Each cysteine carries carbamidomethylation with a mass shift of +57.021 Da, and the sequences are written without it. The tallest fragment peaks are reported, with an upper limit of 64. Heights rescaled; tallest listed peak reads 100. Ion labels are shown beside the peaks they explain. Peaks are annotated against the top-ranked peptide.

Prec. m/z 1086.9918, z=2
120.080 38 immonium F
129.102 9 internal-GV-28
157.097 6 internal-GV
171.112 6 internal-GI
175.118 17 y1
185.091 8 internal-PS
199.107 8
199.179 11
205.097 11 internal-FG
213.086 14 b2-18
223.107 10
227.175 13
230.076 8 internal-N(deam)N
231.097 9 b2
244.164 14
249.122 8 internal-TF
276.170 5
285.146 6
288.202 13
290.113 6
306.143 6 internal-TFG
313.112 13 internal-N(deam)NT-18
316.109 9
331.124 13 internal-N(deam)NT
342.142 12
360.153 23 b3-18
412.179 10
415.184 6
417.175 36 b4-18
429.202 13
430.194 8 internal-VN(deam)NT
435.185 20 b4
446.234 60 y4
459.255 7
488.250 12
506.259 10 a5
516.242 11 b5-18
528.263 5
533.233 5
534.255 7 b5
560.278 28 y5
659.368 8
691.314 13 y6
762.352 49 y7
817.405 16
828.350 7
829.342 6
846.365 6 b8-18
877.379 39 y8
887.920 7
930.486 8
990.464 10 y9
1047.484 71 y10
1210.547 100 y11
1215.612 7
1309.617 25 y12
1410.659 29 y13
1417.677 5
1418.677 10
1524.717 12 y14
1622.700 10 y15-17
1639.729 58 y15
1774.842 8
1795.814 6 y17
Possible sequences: {"ETFGVN(deam)NTVYGIDAMNPSSR": "85%", "ETFGVNN(deam)TVYGIDAMNPSSR": "15%"}
Mods: deamidation on N6; Theoretical neutral mass: 2171.9793 Da; Precursor error: -4.7 ppm; Precursor neutral mass: 2171.969 Da

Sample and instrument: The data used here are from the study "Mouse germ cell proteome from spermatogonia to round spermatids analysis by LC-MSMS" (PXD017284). Derived from Mus musculus. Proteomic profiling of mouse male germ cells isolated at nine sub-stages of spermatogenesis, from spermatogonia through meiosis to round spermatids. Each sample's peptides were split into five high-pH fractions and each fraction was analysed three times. Recorded for this sample: material: male germ cells; fraction: fraction 1. Digestion was done with trypsin. For these measurements the instrument was Q Exactive HF and fragmentation was done by HCD.